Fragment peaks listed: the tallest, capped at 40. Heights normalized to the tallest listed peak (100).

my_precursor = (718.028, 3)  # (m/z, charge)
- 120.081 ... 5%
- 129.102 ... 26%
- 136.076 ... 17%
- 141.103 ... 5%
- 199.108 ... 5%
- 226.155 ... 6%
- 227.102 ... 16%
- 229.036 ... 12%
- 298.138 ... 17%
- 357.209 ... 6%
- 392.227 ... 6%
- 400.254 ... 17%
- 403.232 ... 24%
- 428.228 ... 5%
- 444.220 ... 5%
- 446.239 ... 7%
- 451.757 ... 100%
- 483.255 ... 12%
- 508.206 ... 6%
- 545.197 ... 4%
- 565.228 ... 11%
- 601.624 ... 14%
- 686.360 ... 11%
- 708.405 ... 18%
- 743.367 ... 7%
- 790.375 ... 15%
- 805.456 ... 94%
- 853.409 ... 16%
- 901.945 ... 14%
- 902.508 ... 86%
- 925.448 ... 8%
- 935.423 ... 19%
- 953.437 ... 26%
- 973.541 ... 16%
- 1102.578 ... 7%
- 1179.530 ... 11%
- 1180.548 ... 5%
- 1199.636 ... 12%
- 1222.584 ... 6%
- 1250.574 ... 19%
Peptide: KVEC(triox)GPKYPEAPPSVRFVT (0.90)
Calculated monoisotopic mass: 2151.0670 Da | Intensity explained: 77% | Bond coverage: 10 of 18 | Species: Homo sapiens | Precursor neutral mass: 2151.062 Da | Residues the ladder does not order: K1-E3, P6-K7, S14-T19
Assignments:
* 120.081 = F immonium
* 136.076 = Y immonium
* 199.108 = internal PE-CO
* 226.155 = internal PK
* 227.102 = internal PE
* 298.138 = internal PEA
* 357.209 = b3
* 403.232 = y7^2
* 446.239 = internal GPKY
* 451.757 = y8^2
* 508.206 = b4
* 565.228 = b5
* 708.405 = y6
* 790.375 = b7
* 805.456 = y7
* 902.508 = y8
* 925.448 = a8
* 935.423 = b8-H2O
* 953.437 = b8
* 973.541 = y9
* 1102.578 = y10
* 1179.530 = b10
* 1199.636 = y11
* 1250.574 = b11

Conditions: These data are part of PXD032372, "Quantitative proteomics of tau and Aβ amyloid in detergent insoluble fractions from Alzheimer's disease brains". The sample analysed here came from Homo sapiens. Experimental condition: material: frontal cortex; clinical group: Alzheimer's disease. Digest: Lys-N. Fragmentation was carried out by HCD, with Orbitrap Eclipse as the instrument.